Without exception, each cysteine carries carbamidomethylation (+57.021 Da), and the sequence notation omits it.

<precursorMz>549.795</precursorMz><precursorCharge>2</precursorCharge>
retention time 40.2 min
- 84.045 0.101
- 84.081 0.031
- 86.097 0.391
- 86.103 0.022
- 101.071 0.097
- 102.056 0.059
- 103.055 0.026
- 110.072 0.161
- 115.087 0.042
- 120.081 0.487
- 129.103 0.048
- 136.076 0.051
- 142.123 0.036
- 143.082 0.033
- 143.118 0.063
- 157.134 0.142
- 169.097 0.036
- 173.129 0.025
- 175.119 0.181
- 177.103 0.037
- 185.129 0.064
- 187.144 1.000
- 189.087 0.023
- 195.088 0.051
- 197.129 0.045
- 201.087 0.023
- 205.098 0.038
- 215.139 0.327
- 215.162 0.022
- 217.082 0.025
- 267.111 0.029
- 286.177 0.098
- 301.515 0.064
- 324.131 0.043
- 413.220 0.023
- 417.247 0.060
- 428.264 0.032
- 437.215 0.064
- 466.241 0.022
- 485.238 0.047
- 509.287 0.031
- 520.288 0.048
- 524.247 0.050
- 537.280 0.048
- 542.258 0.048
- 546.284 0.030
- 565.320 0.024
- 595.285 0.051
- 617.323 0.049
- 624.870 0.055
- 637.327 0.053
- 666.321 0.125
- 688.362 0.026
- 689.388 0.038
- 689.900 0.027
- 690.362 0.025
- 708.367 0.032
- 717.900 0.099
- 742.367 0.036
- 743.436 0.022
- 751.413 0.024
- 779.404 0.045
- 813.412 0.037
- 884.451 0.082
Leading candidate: TLAASLGHELS
Match probability: 99%
Also possible: none close
Mods: none | Formula: C47H79N13O17 | Monoisotopic mass: 1097.5717 Da | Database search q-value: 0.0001 | Precursor neutral mass: 1097.575 Da | Residues whose order the peaks leave open: T1-L2, A4-L6, E9-S11
Annotated peaks: 485.238 -> y(4)+, 542.258 -> y(5)+, 813.412 -> y(8)+, 884.451 -> y(9)+, 215.139 -> b(2)+, 286.177 -> b(3)+, 751.413 -> b(8)+, 524.247 -> y(5)-H2O+, 637.327 -> y(6)-H2O+, 197.129 -> b(2)-H2O+, 187.144 -> a(2)+, 115.087 -> int. AA-CO, 143.082 -> int. AA, 157.134 -> int. LA-CO, 185.129 -> int. LA, 195.088 -> int. GH, 267.111 -> int. HE, 324.131 -> int. GHE, 437.215 -> int. LGHE, 84.045 -> immonium E-H2O, 86.097 -> immonium L/I, 102.056 -> immonium E, 110.072 -> immonium H

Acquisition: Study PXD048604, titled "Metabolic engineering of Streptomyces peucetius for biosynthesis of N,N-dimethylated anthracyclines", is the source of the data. The sample under study is from Streptomyces peucetius subsp. caesius. Digestion protease: trypsin. MS/MS on Q Exactive HF, fragmentation by HCD.